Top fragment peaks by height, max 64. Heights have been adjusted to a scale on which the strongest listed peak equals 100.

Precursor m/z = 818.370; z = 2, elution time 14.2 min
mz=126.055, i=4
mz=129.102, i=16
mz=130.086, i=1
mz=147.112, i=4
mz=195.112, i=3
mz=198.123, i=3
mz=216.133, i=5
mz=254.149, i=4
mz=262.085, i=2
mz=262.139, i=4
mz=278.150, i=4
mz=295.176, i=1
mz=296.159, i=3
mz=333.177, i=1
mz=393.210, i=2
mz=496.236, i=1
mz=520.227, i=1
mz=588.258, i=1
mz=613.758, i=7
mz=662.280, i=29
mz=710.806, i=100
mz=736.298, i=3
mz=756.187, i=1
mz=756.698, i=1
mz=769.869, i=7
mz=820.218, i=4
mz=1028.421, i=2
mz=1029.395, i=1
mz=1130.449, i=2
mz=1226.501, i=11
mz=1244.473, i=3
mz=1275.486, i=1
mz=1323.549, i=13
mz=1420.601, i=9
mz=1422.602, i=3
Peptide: SKPPPTYESEEEDK [secure, 99%]
PTMs: none; Calculated monoisotopic mass: 1634.7312 Da; Bonds covered: 7 of 13; From protein: Bromodomain-containing protein 4 (BRD4, O60885); Protein positions: 593-606; Organism: Homo sapiens; Observed mass: 1634.725 Da; Order taken from the database: S1-K2, P5-E8, S9-E10
Fragment matches:
129.102	y(1)-H2O
130.086	y(1)-NH3
147.112	y(1)
195.112	int PP
198.123	b(2)-H2O
216.133	b(2)
262.139	y(2)
295.176	b(3)-H2O
296.159	b(3)-NH3
393.210	b(4)-NH3
520.227	y(4)
613.758	y(10)^2
662.280	y(11)^2
710.806	y(12)^2
736.298	y(6)
1226.501	y(10)
1323.549	y(11)
1420.601	y(12)

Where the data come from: The sample was obtained from Homo sapiens. Experimental condition: strain: K562; treatment: none (nuclear proteome); extract: nuclear extract, FASP digest; method: label-free, SAX fractionation; fraction: SAX pH 4. The proteins underwent trypsin digestion. How were the ions fragmented? By HCD.